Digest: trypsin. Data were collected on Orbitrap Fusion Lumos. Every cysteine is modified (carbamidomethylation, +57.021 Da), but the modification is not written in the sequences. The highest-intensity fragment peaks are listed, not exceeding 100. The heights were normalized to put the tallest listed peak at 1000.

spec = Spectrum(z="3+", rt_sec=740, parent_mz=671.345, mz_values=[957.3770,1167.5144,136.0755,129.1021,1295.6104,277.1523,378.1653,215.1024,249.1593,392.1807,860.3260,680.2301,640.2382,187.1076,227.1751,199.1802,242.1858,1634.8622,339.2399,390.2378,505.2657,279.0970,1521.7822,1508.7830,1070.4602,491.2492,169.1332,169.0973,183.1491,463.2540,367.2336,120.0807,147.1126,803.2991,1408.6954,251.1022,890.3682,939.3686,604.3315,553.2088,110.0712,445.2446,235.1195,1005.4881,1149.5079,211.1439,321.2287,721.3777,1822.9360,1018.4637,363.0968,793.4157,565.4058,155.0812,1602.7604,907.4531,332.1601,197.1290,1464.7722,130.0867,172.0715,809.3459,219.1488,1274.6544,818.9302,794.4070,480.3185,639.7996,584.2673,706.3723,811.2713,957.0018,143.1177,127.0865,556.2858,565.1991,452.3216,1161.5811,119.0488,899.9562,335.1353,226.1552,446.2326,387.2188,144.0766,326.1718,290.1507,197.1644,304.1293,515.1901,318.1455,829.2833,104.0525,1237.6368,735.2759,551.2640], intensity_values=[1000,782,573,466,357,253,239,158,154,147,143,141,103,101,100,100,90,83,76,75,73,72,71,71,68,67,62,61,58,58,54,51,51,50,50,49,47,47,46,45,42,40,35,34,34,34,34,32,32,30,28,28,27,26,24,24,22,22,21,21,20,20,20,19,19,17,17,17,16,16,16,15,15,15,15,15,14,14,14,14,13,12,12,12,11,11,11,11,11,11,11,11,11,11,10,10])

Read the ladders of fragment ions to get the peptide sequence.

Precursor: m/z 671.345; charge: 3+; neutral mass: 2011.013 Da.

y series read C-terminus first; origin at water plus a proton (19.018):
y1 147.1126: +128.0948 = K
y(n) 553.2088: +406.0962 = a gap of unknown composition
y(n) 640.2382: +87.0294 = S
y(n) 803.2991: +163.0609 = Y
y(n) 860.3260: +57.0269 = G
y(n) 957.3770: +97.0510 = P
y(n) 1070.4602: +113.0832 = L/I
y(n) 1167.5144: +97.0542 = P
y(n) 1295.6104: +128.0960 = K
y(n) 1408.6954: +113.0850 = L/I
y(n) 1521.7822: +113.0868 = L/I
y(n) 1634.8622: +113.0800 = L/I
Last y ion to whole peptide (MH+): 377.16 = a gap of unknown composition

b series, reading in from the N-terminus, initial value a proton (1.007):
b2 215.1024: +214.0951 = a gap consistent with D + V
b3 378.1653: +163.0629 = Y
b4 491.2492: +113.0839 = L/I
b5 604.3315: +113.0823 = L/I

These singly charged ions give only part of the sequence: [214.0951]YLLLKPLPGYS[406.0962]K. Leu and Ile weigh the same, so both are written L.

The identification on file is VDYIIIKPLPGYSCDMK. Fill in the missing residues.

Gap 214.0951 -> VD (214.095)
Gap 406.0962 -> C[Carbamidomethyl]DM (406.098)
Whole peptide: calculated 2011.016 Da, measured 2011.013.

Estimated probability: 0.99
Peak identities: {"y1": 147.1126, "y4": 553.2088, "y5": 640.2382, "y6": 803.2991, "y7": 860.3260, "y8": 957.3770, "y9": 1070.4602, "y10": 1167.5144, "y10 2+": 584.2673, "y11": 1295.6104, "y12": 1408.6954, "y13": 1521.7822, "y14": 1634.8622, "b2": 215.1024, "b3": 378.1653, "b4": 491.2492, "b5": 604.3315, "y1-H2O": 129.1021, "y1-NH3": 130.0867, "y8-H2O": 939.3686, "y10-H2O": 1149.5079, "y11-NH3 2+": 639.7996, "a2": 187.1076, "a4": 463.2540, "internal PG-CO": 127.0865, "internal PG": 155.0812, "internal PL-CO": 183.1491, "internal II-CO": 199.1802, "internal PL": 211.1439, "internal KP": 226.1552, "internal II": 227.1751, "internal IK": 242.1858, "internal YI-CO": 249.1593, "internal YS": 251.1022, "internal YI": 277.1523, "internal DY": 279.0970, "internal PGY": 318.1455, "internal IKP": 339.2399, "internal SCD": 363.0968, "internal YII": 390.2378, "internal DYI": 392.1807, "internal IIKP": 452.3216, "internal DYII": 505.2657, "internal PGYSCD": 680.2301, "M immonium": 104.0525, "Y immonium": 136.0755}